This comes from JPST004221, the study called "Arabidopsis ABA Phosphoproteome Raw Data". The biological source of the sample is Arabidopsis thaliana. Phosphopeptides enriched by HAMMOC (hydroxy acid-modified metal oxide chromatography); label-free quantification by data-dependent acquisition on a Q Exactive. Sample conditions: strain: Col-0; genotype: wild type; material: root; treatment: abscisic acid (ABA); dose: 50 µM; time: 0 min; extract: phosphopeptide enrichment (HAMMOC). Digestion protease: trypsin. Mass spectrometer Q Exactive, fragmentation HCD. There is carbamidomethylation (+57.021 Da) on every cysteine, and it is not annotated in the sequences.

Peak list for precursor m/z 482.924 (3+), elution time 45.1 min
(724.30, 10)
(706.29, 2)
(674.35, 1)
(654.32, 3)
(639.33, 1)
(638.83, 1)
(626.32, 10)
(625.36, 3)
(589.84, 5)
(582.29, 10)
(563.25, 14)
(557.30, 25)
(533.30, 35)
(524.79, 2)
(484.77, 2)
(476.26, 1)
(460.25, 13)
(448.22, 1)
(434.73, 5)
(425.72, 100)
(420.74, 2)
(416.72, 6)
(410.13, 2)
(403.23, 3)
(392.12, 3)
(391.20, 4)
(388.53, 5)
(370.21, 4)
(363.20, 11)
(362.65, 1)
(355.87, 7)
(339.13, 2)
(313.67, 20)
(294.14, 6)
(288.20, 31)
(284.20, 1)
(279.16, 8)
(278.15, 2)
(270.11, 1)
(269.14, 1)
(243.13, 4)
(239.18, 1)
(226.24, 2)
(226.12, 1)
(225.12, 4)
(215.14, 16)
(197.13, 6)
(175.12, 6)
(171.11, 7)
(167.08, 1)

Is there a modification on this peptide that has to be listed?
Yes, this peptide carries phosphorylation on S9.

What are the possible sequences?
VAIPQAQQS(+79.97)LRR
Reliability: secure, 99%

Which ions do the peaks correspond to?
171.11 b2; 175.12 y1; 284.20 b3; 388.53 y9³⁺; 420.74 y7-H3PO4²⁺; 484.77 y8-H3PO4²⁺; 533.30 y9-H3PO4²⁺; 582.29 y9²⁺; 589.84 y10-H3PO4²⁺; 625.36 y11-H3PO4²⁺; 638.83 y10²⁺; 639.33 y10²⁺ isotope; 674.35 y11²⁺